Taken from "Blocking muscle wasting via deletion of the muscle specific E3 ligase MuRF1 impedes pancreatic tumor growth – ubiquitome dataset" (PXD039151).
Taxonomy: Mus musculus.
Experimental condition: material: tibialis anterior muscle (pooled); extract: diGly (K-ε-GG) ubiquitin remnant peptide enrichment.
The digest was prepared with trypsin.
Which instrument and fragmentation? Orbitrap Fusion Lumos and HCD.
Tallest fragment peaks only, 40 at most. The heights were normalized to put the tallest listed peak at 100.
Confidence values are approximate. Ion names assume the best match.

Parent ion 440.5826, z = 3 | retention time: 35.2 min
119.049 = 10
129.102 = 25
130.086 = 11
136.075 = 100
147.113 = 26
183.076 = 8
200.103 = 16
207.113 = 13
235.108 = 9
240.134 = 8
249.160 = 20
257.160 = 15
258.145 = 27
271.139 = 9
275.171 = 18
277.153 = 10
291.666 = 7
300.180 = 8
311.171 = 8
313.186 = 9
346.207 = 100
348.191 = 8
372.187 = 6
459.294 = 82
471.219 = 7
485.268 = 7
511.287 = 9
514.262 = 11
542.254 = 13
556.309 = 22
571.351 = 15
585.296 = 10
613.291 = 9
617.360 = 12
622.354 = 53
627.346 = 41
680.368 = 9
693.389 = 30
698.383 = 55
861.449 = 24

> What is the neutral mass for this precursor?
Take the m/z, subtract 1.00728, multiply what remains by 3, and you get 1318.726 Da.

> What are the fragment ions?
[(147.113, "y1 +K"), (275.171, "y2 +Q"), (346.207, "y3 +A"), (459.294, "y4 +I"), (622.354, "y5 +Y"), (693.389, "y6 +A"), (485.268, "b3 +IK[GG]E"), (556.309, "b4 +A"), (627.346, "b5 +A"), (698.383, "b6 +A"), (861.449, "b7 +Y"), (129.102, "y1-18"), (130.086, "y1-17"), (257.160, "y2-18"), (258.145, "y2-17"), (680.368, "b6-18"), (200.103, "int(AQ)"), (207.113, "int(AY-28)"), (235.108, "int(AY)"), (249.160, "int(YI-28)"), (277.153, "int(YI)"), (313.186, "int(IAQ)"), (348.191, "int(AYI)"), (372.187, "int(K[GG]E)"), (514.262, "int(K[GG]EAA)"), (136.075, "imm. Y")]

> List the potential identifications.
{"IK[GG]EAAAYIAQK": "99%"}

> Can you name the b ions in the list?
b3, b4, b5, b6 and b7.

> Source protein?
Myomesin-1 (Myom1, Q62234), residues 170 to 180.